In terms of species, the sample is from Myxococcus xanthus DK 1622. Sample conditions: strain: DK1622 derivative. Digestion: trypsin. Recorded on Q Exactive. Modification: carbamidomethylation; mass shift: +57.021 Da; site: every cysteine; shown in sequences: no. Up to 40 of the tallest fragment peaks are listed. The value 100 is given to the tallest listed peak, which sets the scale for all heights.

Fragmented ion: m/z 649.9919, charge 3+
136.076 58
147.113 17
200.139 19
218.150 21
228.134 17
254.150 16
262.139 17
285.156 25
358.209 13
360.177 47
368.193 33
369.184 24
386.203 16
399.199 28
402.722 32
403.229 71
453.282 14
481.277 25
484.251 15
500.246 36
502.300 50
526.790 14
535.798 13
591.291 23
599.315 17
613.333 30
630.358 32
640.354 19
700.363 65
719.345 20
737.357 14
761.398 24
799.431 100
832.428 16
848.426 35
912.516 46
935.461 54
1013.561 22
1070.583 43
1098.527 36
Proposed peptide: EDKVHQIYSSMQVGQAK
Posterior probability: 99%
Mods: none | Formula: C83H134N24O28S | Calculated monoisotopic mass: 1946.9520 Da | Stretches of unproven order: E1-Q6, G14-Q15
Peak annotations:
136.076,imm. Y
147.113,y1
200.139,y2-18
218.150,y2
228.134,internal-QV
285.156,internal-QVG
360.177,b6-18^2+
369.184,b6^2+
386.203,y4-17
403.229,y4
502.300,y5
591.291,b5-18
613.333,y6-17
630.358,y6
719.345,b6-18
737.357,b6
761.398,y7
832.428,b7-18
848.426,y8
935.461,y9
1098.527,y10